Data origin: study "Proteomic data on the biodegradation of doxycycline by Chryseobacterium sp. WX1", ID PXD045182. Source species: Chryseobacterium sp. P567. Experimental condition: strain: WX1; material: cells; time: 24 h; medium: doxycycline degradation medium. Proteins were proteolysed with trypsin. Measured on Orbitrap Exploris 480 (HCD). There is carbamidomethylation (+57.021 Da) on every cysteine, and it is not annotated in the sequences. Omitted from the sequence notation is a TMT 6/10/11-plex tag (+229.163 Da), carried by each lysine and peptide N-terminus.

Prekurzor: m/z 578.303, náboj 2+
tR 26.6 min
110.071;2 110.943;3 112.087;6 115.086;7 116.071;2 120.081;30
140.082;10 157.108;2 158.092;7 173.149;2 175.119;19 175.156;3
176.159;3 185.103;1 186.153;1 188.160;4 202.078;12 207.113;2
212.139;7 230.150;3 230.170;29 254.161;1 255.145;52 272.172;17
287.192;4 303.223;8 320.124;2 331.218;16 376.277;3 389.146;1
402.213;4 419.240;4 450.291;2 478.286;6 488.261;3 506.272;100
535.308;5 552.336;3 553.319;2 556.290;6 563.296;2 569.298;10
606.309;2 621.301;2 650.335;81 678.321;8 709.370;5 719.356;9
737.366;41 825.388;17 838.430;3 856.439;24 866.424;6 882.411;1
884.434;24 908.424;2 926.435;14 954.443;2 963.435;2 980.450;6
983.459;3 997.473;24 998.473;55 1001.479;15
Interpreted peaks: 175.119 y1, 272.172 y2, 419.240 y3, 506.272 y4, 621.301 y5, 678.321 y6, 825.388 y7, 331.218 b1, 478.286 b2, 535.308 b3, 650.335 b4, 737.366 b5, 884.434 b6, 157.108 y1-H2O, 158.092 y1-NH3, 254.161 y2-H2O, 255.145 y2-NH3, 402.213 y3-NH3, 488.261 y4-H2O, 719.356 b5-H2O, 866.424 b6-H2O, 303.223 a1, 450.291 a2, 709.370 a5, 856.439 a6, 569.298 precursor-H2O 2+, 320.124 internal FGD, 112.087 Imm-R-NH3, 120.081 Imm-F, 230.170 whole tag
Best hit: TFGDSFPR
Match confidence: 99%
Chemical formula: C50[13C]4H79N12[15N]O15 | Calculated mass: 1154.5923 Da | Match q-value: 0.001 | Precursor neutral mass: 1154.591 Da | Residues the ladder does not order: none